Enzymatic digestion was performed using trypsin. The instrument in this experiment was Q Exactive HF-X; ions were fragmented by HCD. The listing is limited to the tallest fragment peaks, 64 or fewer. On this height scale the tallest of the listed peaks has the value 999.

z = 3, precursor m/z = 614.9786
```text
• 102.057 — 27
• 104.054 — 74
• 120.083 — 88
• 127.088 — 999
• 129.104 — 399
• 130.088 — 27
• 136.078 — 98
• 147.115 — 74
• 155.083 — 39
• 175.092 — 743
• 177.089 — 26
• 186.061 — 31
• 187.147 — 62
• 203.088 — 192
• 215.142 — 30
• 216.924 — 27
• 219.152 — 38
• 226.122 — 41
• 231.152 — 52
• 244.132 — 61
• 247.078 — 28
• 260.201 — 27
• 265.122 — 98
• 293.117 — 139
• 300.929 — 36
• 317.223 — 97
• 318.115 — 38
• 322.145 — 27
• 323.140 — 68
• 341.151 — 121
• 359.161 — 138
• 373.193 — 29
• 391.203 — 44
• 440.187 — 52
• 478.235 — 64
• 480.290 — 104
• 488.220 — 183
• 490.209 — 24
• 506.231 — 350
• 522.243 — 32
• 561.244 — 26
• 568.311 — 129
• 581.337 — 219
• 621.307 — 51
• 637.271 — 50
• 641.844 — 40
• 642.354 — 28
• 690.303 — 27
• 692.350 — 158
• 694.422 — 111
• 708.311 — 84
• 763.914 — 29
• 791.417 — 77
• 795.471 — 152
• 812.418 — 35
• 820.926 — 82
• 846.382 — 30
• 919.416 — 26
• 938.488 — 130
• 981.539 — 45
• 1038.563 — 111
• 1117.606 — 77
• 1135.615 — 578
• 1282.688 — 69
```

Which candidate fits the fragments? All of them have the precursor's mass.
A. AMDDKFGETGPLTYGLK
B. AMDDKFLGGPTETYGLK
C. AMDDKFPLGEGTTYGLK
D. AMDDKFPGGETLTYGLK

The answer is D, AMDDKFPGGETLTYGLK. The b and y ions that match come to 15 for A, 14 for B, 15 for C and 18 for D.

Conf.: 99%
Peak annotations: 127.088 int(PG-CO), 175.092 a2, 1135.615 y11, 129.104 y1-H2O, 506.231 int(DDKF), 581.337 y5, 203.088 b2, 795.471 y7, 359.161 int(DDK), 568.311 y11^2+, 341.151 int(PGGE), 694.422 y6, 1038.563 y10, 480.290 y4, 136.078 immonium Y, 265.122 int(TY), 317.223 y3, 120.083 immonium F, 708.311 b6, 820.926 y15^2+, 1117.606 y11-H2O, 104.054 immonium M, 147.115 y1, 1282.688 y12, 187.147 int(TL-CO), 244.132 int(DK), 981.539 y9, 391.203 int(DKF), 641.844 y12^2+, 155.083 int(PG), 318.115 b3, 812.418 y15-NH3^2+, 215.142 int(TL), 247.078 int(MD), 322.145 int(TYG), 690.303 b6-H2O, 102.057 immonium E, 260.201 y2, 130.088 y1-NH3, 919.416 b9, 561.244 b5